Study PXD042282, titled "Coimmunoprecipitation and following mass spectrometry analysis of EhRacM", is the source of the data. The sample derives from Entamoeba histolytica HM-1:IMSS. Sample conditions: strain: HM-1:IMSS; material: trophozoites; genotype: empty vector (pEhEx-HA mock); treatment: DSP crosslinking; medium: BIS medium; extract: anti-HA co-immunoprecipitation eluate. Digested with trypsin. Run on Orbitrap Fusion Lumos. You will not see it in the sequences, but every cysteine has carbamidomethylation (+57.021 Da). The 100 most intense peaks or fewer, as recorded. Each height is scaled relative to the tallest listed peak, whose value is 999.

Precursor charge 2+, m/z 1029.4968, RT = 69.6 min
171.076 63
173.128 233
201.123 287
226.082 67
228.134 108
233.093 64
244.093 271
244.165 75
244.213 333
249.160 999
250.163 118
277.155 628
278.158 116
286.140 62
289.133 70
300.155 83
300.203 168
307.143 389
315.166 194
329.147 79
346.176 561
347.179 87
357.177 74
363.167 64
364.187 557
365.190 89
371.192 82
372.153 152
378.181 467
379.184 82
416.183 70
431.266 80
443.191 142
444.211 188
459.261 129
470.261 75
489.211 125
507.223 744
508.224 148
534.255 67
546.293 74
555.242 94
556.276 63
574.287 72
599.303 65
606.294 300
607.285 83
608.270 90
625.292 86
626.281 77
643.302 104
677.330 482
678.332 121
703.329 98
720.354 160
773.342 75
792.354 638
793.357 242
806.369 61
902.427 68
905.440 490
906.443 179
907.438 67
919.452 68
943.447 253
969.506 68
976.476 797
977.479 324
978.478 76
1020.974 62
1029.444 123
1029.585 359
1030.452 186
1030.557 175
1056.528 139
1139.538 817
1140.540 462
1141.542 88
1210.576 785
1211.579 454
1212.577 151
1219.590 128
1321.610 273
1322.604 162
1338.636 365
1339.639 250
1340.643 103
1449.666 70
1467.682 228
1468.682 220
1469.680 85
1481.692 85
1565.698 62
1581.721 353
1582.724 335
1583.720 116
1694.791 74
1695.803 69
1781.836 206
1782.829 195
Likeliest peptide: YISLNEQAYAIDAVEACK
Estimated probability: 99%
Monoisotopic mass: 2056.9776 Da | Explained intensity: 83% | Backbone bonds with an ion: 15 of 17 | Organism: Entamoeba histolytica | Neutral mass: 2056.979 Da | Order taken from the database: Y1-I2, C17-K18
Explained peaks: IS-28 internal at 173.13, IS internal at 201.12, NE-18 internal at 226.08, LN internal at 228.13, NE internal at 244.09, a2 at 249.16, a2 isotope at 250.16, b2 at 277.16, b2 isotope at 278.16, DAV internal at 286.14, y2-18 at 289.13, AID internal at 300.16, y2 at 307.14, SLN internal at 315.17, EQA internal at 329.15, b3-18 at 346.18, b3-18 isotope at 347.18, LNE internal at 357.18, QAY internal at 363.17, b3 at 364.19, b3 isotope at 365.19, AIDA internal at 371.19, NEQ internal at 372.15, y3 at 378.18, y3 isotope at 379.18, NEQA internal at 443.19, SLNE internal at 444.21, b4-18 at 459.26, y4-18 at 489.21, y4 at 507.22, y4 isotope at 508.22, b5-17 at 574.29, y5 at 606.29, y6 at 677.33, y6 isotope at 678.33, b6-17 at 703.33, b6 at 720.35, y7 at 792.35, y7 isotope at 793.36, b8-17 at 902.43, y8 at 905.44, y8 isotope at 906.44, b8 at 919.45, y9 at 976.48, y9 isotope at 977.48, y9 2nd isotope at 978.48, y10 at 1139.54, y10 isotope at 1140.54, y10 2nd isotope at 1141.54, y11 at 1210.58, y11 isotope at 1211.58, y11 2nd isotope at 1212.58, y12-17 at 1321.61, y12-17 isotope at 1322.60, y12 at 1338.64, y12 isotope at 1339.64, y12 2nd isotope at 1340.64, y13-18 at 1449.67, y13 at 1467.68, y13 isotope at 1468.68, y13 2nd isotope at 1469.68, y14 at 1581.72, y14 isotope at 1582.72, y14 2nd isotope at 1583.72, y15 at 1694.79, y15 isotope at 1695.80, y16 at 1781.84, y16 isotope at 1782.83